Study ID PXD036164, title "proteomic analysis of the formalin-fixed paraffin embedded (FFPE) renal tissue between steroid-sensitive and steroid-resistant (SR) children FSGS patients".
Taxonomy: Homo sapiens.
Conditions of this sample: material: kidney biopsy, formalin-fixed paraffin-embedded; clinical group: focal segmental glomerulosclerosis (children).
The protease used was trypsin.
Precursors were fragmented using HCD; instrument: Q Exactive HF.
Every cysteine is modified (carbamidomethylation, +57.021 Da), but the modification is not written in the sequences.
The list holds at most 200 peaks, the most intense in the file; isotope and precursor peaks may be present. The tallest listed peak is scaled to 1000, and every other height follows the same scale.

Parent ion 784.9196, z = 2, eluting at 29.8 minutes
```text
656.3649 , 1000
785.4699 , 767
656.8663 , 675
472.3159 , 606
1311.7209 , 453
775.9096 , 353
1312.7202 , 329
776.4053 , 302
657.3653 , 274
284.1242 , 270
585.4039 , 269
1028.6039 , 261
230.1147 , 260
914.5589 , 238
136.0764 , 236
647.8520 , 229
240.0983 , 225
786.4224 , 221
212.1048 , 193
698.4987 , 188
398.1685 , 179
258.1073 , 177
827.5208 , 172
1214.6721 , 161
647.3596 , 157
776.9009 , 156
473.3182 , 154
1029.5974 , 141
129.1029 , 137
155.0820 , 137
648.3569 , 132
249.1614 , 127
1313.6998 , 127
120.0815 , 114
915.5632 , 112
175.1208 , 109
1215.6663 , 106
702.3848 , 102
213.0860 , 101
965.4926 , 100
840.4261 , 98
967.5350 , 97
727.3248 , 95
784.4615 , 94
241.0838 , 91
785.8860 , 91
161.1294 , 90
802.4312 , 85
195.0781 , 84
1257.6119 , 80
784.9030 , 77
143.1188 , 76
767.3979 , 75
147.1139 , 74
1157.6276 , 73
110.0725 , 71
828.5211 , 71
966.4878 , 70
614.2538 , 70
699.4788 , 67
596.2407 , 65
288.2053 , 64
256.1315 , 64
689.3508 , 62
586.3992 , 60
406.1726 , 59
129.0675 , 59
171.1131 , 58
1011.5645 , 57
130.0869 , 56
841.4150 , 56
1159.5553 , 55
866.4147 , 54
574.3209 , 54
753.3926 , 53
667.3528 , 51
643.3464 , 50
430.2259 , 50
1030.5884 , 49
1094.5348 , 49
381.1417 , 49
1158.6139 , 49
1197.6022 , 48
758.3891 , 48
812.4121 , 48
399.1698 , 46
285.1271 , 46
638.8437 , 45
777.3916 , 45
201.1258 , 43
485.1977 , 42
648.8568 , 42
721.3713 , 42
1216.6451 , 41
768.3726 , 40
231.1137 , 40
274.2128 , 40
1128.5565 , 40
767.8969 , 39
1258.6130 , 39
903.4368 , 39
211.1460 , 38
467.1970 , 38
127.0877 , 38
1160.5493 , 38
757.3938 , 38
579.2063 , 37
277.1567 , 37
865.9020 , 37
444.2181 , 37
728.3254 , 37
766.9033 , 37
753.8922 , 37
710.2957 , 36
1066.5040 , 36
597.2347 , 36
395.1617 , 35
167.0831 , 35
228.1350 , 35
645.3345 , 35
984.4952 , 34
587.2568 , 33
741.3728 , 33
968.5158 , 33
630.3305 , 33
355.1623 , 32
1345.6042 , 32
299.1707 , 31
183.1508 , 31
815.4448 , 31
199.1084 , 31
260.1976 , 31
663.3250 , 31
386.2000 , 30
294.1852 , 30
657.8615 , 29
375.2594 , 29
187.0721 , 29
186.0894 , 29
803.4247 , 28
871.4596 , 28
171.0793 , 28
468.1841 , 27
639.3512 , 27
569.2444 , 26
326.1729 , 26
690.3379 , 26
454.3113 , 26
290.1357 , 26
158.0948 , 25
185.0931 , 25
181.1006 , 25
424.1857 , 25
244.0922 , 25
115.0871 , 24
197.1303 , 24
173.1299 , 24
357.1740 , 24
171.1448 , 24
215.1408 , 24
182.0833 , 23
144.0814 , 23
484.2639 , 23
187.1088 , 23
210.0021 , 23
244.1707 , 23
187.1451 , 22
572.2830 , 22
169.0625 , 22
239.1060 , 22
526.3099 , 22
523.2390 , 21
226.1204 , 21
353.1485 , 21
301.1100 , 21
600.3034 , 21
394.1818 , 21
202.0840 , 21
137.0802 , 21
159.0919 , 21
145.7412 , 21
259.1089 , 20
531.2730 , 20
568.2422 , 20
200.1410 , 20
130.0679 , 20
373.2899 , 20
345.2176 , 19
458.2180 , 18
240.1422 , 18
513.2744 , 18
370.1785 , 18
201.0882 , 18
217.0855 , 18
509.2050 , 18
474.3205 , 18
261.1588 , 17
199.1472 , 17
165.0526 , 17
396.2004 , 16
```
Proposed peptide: unidentified
Precursor neutral mass: 1567.825 Da